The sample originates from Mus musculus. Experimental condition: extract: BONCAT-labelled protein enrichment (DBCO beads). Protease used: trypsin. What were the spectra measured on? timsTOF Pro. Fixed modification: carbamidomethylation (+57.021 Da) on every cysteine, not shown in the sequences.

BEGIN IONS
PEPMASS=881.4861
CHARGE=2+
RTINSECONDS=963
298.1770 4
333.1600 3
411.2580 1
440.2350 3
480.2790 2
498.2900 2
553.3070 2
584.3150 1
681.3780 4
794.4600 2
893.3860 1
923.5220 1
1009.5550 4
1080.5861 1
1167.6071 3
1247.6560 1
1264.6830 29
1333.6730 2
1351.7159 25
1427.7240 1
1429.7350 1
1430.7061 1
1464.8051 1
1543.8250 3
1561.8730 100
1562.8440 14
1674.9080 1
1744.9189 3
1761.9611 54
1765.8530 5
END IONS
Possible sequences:
  SIPISPSASQIQIQHR - confident, 99%
Modifications: none; Error: +2.4 ppm; Share of listed intensity explained: 88%; Bonds covered: 11 of 15; Source protein: Serine/threonine-protein kinase SIK3 (Sik3, Q6P4S6); Species: Mus musculus; Neutral mass: 1760.958 Da; Residues the ladder does not order: S9-Q10, Q12-I13, Q14-R16
Assignments: {"298.1770": "b3", "411.2580": "b4", "440.2350": "y3", "480.2790": "b5-18", "498.2900": "b5", "584.3150": "y10^2+", "681.3780": "y5", "794.4600": "y6", "1009.5550": "y8", "1080.5861": "y9", "1167.6071": "y10", "1247.6560": "y11-17", "1264.6830": "y11", "1333.6730": "y12-18", "1351.7159": "y12", "1464.8051": "y13", "1543.8250": "y14-18", "1561.8730": "y14", "1674.9080": "y15", "1761.9611": "p"}